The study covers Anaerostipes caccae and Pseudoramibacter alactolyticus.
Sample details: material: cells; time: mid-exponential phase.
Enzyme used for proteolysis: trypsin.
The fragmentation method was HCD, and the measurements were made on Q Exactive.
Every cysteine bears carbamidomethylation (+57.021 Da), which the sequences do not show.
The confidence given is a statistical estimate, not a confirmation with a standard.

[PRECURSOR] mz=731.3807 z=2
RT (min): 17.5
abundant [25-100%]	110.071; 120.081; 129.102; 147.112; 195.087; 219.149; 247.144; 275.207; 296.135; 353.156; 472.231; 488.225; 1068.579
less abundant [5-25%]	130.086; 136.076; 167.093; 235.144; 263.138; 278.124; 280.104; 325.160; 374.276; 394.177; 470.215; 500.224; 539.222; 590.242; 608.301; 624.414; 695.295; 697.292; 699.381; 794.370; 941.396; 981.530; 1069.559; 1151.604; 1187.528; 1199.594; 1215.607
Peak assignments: [(110.07, "imm(H)"), (219.15, "a2+"), (120.08, "imm(F)"), (129.10, "y1-H2O+"), (247.14, "b2+"), (275.21, "y2+"), (1068.58, "y9+"), (147.11, "y1+"), (1215.61, "y10+"), (1151.60, "y10-CH4SO+"), (699.38, "parent-CH4SO++"), (624.41, "y5+"), (981.53, "y8+"), (394.18, "b3+"), (130.09, "y1-NH3+"), (1187.53, "b10+"), (374.28, "y3+"), (608.30, "y10++")]
Assignment: FVM(ox)SNQDHLVKK [confident, 99%]
Modified residues: oxidation on M3 | Elemental formula: C64H104N18O19S | Theoretical neutral mass: 1460.7446 Da | Backbone bonds with an ion: 7 of 11 | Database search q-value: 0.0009 | From protein: Pyruvate:ferredoxin oxidoreductase (nifJ, E6MEU9)